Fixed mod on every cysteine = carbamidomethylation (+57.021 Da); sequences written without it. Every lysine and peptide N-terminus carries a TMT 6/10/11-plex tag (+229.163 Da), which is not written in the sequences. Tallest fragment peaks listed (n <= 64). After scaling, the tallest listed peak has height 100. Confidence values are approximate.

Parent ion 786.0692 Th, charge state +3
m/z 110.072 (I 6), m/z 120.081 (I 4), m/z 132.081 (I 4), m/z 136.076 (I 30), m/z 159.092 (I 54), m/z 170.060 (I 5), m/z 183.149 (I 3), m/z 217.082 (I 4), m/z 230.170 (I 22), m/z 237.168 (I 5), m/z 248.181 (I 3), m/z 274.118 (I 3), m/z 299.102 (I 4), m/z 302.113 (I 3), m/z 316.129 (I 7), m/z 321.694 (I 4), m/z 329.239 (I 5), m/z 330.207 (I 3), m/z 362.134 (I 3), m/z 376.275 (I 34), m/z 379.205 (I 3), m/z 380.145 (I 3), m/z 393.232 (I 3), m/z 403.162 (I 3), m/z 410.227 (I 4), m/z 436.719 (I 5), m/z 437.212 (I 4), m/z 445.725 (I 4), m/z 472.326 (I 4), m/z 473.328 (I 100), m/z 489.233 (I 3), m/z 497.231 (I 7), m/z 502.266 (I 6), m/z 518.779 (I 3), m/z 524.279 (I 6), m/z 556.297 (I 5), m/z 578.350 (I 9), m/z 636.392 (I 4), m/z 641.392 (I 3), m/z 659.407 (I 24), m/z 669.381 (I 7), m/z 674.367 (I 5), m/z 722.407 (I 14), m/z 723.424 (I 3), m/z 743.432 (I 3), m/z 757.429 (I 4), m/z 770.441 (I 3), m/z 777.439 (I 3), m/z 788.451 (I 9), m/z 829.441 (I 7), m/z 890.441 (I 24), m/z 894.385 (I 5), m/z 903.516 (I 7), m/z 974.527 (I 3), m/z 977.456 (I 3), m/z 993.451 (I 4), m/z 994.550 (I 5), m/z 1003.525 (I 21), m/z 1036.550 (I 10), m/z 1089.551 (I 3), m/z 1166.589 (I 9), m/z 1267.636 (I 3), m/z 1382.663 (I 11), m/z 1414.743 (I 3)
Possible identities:
  VSSGNTDLYTDWEWPK (99%)
Chemical formula: C102[13C]8H160N22[15N]2O33; Theoretical neutral mass: 2355.1789 Da; Intensity explained: 70%; Bond coverage: 11 of 15; Protein: Periplasmic [NiFe] hydrogenase large subunit (DQK91_07035, A0A6P1ZIP9); Position in protein: 439-454; Protein's organism: Oceanidesulfovibrio marinus; Cleavage: one end was not made by the enzyme; Order not fixed by the main ion series: S2-N5, T6-D7
Matched peaks:
imm. Y: 136.08
imm. W: 159.09
internal-TD: 217.08
tag ion: 230.17
y2^2: 237.17
internal-DW-CO: 274.12
internal-DW: 302.11
internal-WE: 316.13
y3-NH3^2: 321.69
b1: 329.24
y3^2: 330.21
internal-YTD-H2O: 362.13
y1: 376.28
internal-YTD: 380.15
internal-TDW: 403.16
y2: 473.33
y3-H2O: 641.39
y3: 659.41
b5: 674.37
y4-H2O: 770.44
y4: 788.45
b7: 890.44
y5: 974.53
b8: 1003.53
y6: 1089.55
b9: 1166.59
b10: 1267.64
b11: 1382.66

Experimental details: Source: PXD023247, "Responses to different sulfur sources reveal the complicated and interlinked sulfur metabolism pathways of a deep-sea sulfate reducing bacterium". Species sampled: Oceanidesulfovibrio marinus. Digest: trypsin. For these measurements the instrument was Q Exactive Plus and fragmentation was done by HCD.